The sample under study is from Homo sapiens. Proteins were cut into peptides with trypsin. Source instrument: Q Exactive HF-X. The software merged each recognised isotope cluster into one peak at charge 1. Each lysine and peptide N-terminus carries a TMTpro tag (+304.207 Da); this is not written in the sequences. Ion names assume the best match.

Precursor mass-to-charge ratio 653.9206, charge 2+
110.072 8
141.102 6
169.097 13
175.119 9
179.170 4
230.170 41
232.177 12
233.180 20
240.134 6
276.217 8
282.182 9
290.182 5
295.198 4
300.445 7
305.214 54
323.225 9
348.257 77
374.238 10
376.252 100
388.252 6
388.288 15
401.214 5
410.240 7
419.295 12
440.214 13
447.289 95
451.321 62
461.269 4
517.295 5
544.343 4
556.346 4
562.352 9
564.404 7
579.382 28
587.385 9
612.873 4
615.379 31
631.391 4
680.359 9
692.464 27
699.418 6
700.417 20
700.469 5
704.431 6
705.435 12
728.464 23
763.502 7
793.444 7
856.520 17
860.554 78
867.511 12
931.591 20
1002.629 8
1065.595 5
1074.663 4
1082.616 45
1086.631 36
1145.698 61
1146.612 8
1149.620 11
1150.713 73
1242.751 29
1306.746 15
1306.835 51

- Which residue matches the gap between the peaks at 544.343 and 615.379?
  They sit 71.036 apart, and that matches alanine (A) (residue mass 71.037).

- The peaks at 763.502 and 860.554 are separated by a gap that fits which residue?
  Subtraction gives 97.052, which matches the residue mass of proline (P) (97.053).

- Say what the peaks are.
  {"y1 +K": 451.321, "y2 +Q": 579.382, "y3 +L": 692.464, "y4 +A": 763.502, "y5 +P": 860.554, "y6 +A": 931.591, "b1 +A": 376.252, "b2 +A": 447.289, "b3 +P": 544.343, "b4 +A": 615.379, "b5 +L": 728.464, "b6 +Q": 856.520, "y2-NH3": 562.352, "a1": 348.257, "a2": 419.295, "a4": 587.385, "a5": 700.469, "prec": 1306.835, "AP-CO internal": 141.102, "AP internal": 169.097, "APA internal": 240.134, "PAL internal": 282.182, "PALQ internal": 410.240, "whole tag": 305.214}

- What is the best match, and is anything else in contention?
  AAPALQK
Confidence: very high, 99%

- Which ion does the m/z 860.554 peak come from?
  The peak at m/z 860.554 is assigned to y5, which represents the last 5 residues (PALQK), charge 1+.

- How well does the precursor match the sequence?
  The calculated m/z equals 653.9206; accordingly, the error equals +0.1 ppm.

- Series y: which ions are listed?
  y1, y2, y3, y4, y5 and y6.